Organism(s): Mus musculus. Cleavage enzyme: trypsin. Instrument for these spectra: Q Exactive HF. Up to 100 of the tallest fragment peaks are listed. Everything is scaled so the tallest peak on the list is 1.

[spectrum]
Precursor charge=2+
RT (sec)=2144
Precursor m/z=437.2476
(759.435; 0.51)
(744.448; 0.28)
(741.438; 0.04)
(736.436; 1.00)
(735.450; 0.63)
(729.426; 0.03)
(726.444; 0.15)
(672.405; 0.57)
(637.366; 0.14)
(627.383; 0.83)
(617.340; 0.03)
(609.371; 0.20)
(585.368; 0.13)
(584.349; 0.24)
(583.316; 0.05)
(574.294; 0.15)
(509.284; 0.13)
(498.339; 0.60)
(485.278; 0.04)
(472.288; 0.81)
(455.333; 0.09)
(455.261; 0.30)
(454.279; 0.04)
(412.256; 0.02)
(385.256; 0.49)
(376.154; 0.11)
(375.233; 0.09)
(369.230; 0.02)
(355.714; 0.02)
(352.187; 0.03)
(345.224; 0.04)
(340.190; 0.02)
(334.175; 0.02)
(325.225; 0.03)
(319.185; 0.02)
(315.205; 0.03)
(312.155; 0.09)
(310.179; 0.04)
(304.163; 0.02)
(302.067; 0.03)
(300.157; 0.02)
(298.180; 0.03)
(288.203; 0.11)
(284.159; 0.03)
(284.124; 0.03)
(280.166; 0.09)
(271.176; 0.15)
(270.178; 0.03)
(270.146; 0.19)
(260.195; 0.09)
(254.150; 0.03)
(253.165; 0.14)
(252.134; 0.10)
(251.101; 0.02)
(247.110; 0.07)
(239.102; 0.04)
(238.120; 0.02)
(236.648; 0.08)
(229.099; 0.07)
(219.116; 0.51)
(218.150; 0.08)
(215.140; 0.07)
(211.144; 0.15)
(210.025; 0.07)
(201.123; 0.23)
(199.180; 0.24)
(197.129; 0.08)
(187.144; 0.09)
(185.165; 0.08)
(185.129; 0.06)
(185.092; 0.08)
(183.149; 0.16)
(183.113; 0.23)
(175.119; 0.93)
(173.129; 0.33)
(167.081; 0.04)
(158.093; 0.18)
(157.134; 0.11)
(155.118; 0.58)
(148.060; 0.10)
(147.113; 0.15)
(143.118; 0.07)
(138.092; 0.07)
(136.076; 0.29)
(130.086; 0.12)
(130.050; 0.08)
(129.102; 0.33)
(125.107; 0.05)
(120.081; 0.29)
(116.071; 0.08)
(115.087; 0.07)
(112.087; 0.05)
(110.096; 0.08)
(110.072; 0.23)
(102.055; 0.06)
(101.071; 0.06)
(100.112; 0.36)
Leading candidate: M[Oxidation]VELPLR
Certainty: almost certain
PTMs: oxidation on M1
Chemical formula: C38H68N10O11S
Monoisotopic mass: 872.4790 Da
Precursor error: +1.9 ppm
Protein's organism: Mus musculus
Precursor neutral mass: 872.481 Da
Cleavage: one end was not made by the enzyme
Order not shown by the fragments: none
Fragment matches: {"y1": 175.119, "y2": 288.203, "y3": 385.256, "y4": 498.339, "y5": 627.383, "y6": 726.444, "b2": 247.110, "b3": 376.154, "y1-NH3": 158.093, "y2-NH3": 271.176, "y5-H2O": 609.371, "b2-CH4SO": 183.113, "b2-H2O": 229.099, "b3-CH4SO": 312.155, "a2": 219.116, "E immonium": 102.055, "R-NH3 immonium": 112.087}